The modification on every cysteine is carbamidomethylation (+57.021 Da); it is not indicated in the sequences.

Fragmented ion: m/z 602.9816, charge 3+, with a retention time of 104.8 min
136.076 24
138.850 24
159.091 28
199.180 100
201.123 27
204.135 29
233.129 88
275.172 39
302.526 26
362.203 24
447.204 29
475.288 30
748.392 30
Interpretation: LLPYWASDISADLSAGK
Probability: 0.90
Not ruled out: -
Cleavages seen: 5 of 16
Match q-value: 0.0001
Observed mass: 1805.923 Da
Assigned peaks: 136.076 [imm. Y]; 159.091 [imm. W]; 199.180 [a2]; 201.123 [internal IS]; 204.135 [y2]; 275.172 [y3]; 362.203 [y4]; 447.204 [internal PYW]; 475.288 [y5]; 748.392 [y8]

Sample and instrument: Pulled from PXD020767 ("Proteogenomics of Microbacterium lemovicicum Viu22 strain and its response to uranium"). Sample: Microbacterium sp. LEw-1055. The sample: strain: Viu22. The proteins underwent trypsin digestion. Run on Q Exactive HF.